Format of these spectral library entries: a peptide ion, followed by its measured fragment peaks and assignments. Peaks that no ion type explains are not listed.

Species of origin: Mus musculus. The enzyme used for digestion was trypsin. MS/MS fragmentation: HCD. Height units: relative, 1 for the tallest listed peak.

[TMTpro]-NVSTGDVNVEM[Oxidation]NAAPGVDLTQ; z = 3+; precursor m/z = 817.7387
147.08[0.722] [y1]
155.08[0.287] [internal PG]
157.10[0.071] [internal GV]
187.11[0.046] [internal VS]
201.12[0.101] [internal VE-CO]
214.12[0.097] [internal VN]
229.12[0.095] [internal VE]
230.11[0.136] [y2-H2O]
231.10[0.100] [y2-NH3]
248.12[0.654] [y2]
254.15[0.205] [internal PGV]
259.07[0.088] [internal EM[Oxidation]-H2O]
262.09[0.111] [internal M[Oxidation]N]
274.10[0.075] [internal TGD]
277.09[0.063] [internal EM[Oxidation]]
330.17[0.062] [internal DLT]
333.12[0.109] [internal M[Oxidation]NA]
343.20[0.051] [y3-H2O]
369.18[0.834] [internal PGVD]
419.26[0.173] [b1]
462.17[0.072] [internal EM[Oxidation]NA]
482.26[0.225] [internal PGVDL]
490.20[0.047] [internal NVEM[Oxidation]]
518.33[0.323] [b2]
583.31[0.166] [internal PGVDLT]
587.35[0.055] [b3-H2O]
605.36[0.237] [b3]
706.41[0.164] [b4]
711.37[0.213] [y7-H2O]
729.38[0.774] [y7]
763.43[0.081] [b5]
800.41[0.126] [y8]
878.45[1.000] [b6]
977.52[0.569] [b7]
1091.56[0.728] [b8]
1190.63[0.563] [b9]
1302.65[0.051] [b10-NH3]
1319.68[0.312] [b10]
1474.69[0.096] [y14]
1651.79[0.127] [b13]
1658.83[0.056] [b14-CH4SO]
1705.80[0.072] [b14-NH3]
1722.83[0.255] [b14]
Posterior probability: 99%

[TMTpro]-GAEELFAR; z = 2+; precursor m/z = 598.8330
120.08[0.592] [Imm-F]
158.09[0.195] [y1-NH3]
175.12[0.819] [y1]
229.13[0.229] [y2-NH3]
246.16[0.089] [y2]
305.21[0.057] [tag ion]
362.24[0.071] [b1]
376.20[0.165] [y3-NH3]
393.22[0.061] [y3]
433.27[0.106] [b2]
506.31[0.548] [y4]
562.32[0.290] [b3]
589.83[0.175] [p-H2O²⁺]
635.35[0.390] [y5]
663.36[0.076] [a4]
691.36[1.000] [b4]
764.39[0.080] [y6]
776.45[0.080] [a5]
804.44[0.893] [b5]
835.43[0.105] [y7]
923.52[0.071] [a6]
951.51[0.456] [b6]
1022.55[0.280] [b7]
Posterior probability: 99%

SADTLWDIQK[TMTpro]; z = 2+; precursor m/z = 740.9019
159.08[0.147] [b2]
159.09[0.172] [Imm-W]
187.14[0.099] [internal TL-CO]
189.09[0.049] [internal DT-CO]
197.13[0.032] [internal TL-H2O]
199.07[0.094] [internal DT-H2O]
215.14[0.088] [internal TL]
217.08[0.177] [internal DT]
256.09[0.024] [b3-H2O]
270.11[0.059] [internal ADT-H2O]
272.18[0.021] [internal LW-CO]
274.10[0.164] [b3]
274.12[0.018] [internal WD-CO]
288.12[0.046] [internal ADT]
300.17[0.047] [internal LW]
302.11[0.111] [internal WD]
305.21[0.064] [tag ion]
312.16[0.094] [internal DTL-H2O]
330.17[0.036] [internal DTL]
347.16[0.019] [a4]
357.14[0.351] [b4-H2O]
375.15[0.344] [b4]
415.20[0.096] [internal LWD]
451.32[0.684] [y1]
460.24[0.117] [a5]
470.22[0.270] [b5-H2O]
488.23[0.187] [b5]
488.78[0.028] [y5-NH3²⁺]
497.29[0.020] [y5²⁺]
516.25[0.049] [internal DTLW]
561.37[0.100] [y2-H2O]
562.35[0.273] [y2-NH3]
579.38[0.805] [y2]
656.30[0.066] [b6-H2O]
674.31[0.101] [b6]
692.46[0.625] [y3]
732.38[0.122] [p-NH3²⁺]
771.33[0.052] [b7-H2O]
789.34[0.085] [b7]
789.48[0.032] [y4-H2O]
790.46[0.052] [y4-NH3]
807.49[1.000] [y4]
884.41[0.026] [b8-H2O]
902.43[0.038] [b8]
975.56[0.036] [y5-H2O]
976.54[0.058] [y5-NH3]
993.57[0.981] [y5]
1106.65[0.098] [y6]
Posterior probability: 99%

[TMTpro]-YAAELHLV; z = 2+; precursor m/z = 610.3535
136.08[0.016] [Imm-Y]
223.16[0.068] [internal LH-CO]
231.17[0.027] [y2]
251.15[0.132] [internal LH]
305.21[0.013] [tag ion]
364.23[0.022] [internal LHL]
368.23[0.084] [y3]
468.28[0.058] [b1]
481.31[0.021] [y4]
495.27[0.402] [b6²⁺]
539.32[0.070] [b2]
551.81[0.096] [b7²⁺]
582.36[0.010] [a3]
601.35[0.013] [p-H2O²⁺]
711.40[0.042] [a4]
739.39[0.674] [b4]
824.48[0.069] [a5]
834.47[0.023] [b5-H2O]
852.48[1.000] [b5]
989.54[0.022] [b6]
Posterior probability: 99%